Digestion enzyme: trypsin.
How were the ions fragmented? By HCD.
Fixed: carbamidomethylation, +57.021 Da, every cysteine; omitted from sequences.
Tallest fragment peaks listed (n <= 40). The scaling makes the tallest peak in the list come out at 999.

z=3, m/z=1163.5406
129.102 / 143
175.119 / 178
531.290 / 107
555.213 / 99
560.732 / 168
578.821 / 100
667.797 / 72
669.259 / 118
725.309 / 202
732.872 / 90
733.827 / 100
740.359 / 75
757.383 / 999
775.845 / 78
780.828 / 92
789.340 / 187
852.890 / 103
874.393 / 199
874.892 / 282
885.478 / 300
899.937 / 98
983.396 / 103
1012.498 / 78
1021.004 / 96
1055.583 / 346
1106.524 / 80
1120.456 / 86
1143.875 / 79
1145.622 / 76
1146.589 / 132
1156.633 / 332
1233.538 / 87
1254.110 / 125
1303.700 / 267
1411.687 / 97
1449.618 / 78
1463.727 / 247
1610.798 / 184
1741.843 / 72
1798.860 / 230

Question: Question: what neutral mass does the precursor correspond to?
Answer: 3487.600 Da; that is (m/z − 1.00728) times 3.

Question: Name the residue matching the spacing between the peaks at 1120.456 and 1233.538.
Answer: The gap comes to 113.082. The residue that fits is leucine or isoleucine (L/I), residue mass 113.084.

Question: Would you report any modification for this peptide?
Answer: Yes. To report: carbamylation on the N-terminus.

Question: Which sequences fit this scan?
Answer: (carb)-EGSTHNWQHITDQIGMFCFTGLKPEQVER, 0.99

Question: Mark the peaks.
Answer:
175.119	y1
531.290	y4
555.213	b5
560.732	b9^2+
578.821	y10^2+
667.797	b11^2+
669.259	b6
725.309	b12^2+
740.359	y6-17
757.383	y6
780.828	b13-17^2+
789.340	b13^2+
874.393	b15^2+
874.892	b15^2+ M+1
885.478	y7
899.937	y15^2+
983.396	b8
1055.583	y9
1120.456	b9
1156.633	y10
1233.538	b10
1303.700	y11
1449.618	b12
1463.727	y12
1610.798	y13
1741.843	y14
1798.860	y15

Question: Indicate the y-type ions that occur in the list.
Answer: y1, y4, y6, y7, y9, y10, y11, y12, y13, y14 and y15.

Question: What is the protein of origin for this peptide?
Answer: Aspartate aminotransferase, mitochondrial (GOT2, P00505), residues 365 to 393.

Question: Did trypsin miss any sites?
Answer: Count: 0.